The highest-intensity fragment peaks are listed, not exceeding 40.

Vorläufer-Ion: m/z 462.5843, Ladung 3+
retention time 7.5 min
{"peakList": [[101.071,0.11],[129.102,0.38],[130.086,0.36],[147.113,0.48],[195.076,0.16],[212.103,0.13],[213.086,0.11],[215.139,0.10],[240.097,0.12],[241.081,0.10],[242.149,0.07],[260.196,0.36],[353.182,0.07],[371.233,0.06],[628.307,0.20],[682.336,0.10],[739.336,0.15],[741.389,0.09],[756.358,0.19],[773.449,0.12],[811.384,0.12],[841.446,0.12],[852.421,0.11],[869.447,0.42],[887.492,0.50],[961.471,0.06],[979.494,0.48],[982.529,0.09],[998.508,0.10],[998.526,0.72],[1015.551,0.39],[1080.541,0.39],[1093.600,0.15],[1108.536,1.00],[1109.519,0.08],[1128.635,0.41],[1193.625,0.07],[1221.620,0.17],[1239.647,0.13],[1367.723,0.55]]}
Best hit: QELQNLRDEIK - 0.99
Modified residues: none; Chemical formula: C58H100N18O21; Share of listed intensity explained: 62%; Cleavages seen: 6 of 10
Fragment assignments: 147.113 (y1+) | 260.196 (y2+) | 773.449 (y6+) | 887.492 (y7+) | 1015.551 (y8+) | 1128.635 (y9+) | 129.102 (y1-H2O+) | 130.086 (y1-NH3+) | 998.526 (y8-NH3+) | 240.097 (b2-H2O+) | 241.081 (b2-NH3+) | 353.182 (b3-H2O+) | 979.494 (b8-H2O+) | 1108.536 (b9-H2O+) | 1109.519 (b9-NH3+) | 1221.620 (b10-H2O+) | 101.071 (a1+) | 242.149 (int LQ)

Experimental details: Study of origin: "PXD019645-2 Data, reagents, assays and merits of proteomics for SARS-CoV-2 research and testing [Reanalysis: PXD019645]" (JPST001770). Peptides were generated by digestion with trypsin. What were the spectra measured on? Orbitrap Fusion Lumos.